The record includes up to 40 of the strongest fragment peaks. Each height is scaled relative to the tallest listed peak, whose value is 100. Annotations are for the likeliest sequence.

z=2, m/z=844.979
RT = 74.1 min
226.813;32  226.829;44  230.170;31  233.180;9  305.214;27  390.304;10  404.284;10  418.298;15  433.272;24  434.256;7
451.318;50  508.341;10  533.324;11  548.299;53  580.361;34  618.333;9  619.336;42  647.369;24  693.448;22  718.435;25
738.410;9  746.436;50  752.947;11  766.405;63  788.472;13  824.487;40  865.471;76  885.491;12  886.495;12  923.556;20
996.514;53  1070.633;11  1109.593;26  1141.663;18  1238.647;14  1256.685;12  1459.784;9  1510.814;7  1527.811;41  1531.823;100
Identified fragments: 451.318 is y1 +K[TMTpro], 580.361 is y2 +E, 693.448 is y3 +I, 824.487 is y4 +M, 923.556 is y5 +V, 1070.633 is y6 +F, 1141.663 is y7 +A, 1256.685 is y8 +D, 433.272 is b1 +[TMTpro]-Q, 548.299 is b2 +D, 619.336 is b3 +A, 766.405 is b4 +F, 865.471 is b5 +V, 996.514 is b6 +M, 1109.593 is b7 +I, 1238.647 is b8 +E, 738.410 is a4, 305.214 is whole tag
Top hit: [TMTpro]-QDAFVMIEK[TMTpro] (0.99)
PTMs: a TMTpro tag on the N-terminus and a TMTpro tag on K9; Matched intensity: 55%; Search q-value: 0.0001; From protein: Adventurous gliding motility protein U (Bd2374, Q6MKL4); Position in protein: 751-759; Taxon: Bdellovibrio bacteriovorus; Measured neutral mass: 1687.943 Da; Stretches of unproven order: none

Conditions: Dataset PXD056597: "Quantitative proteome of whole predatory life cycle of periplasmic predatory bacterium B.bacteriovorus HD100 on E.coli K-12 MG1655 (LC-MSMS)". The specimen is from Bdellovibrio bacteriovorus HD100. Recorded for this sample: strain: HD100 and K-12 MG1655; material: cell pellet; genotype: wild type; medium: Ca/HEPES buffer. The sample was digested using trypsin. The experiment used Orbitrap Fusion Lumos as its mass spectrometer.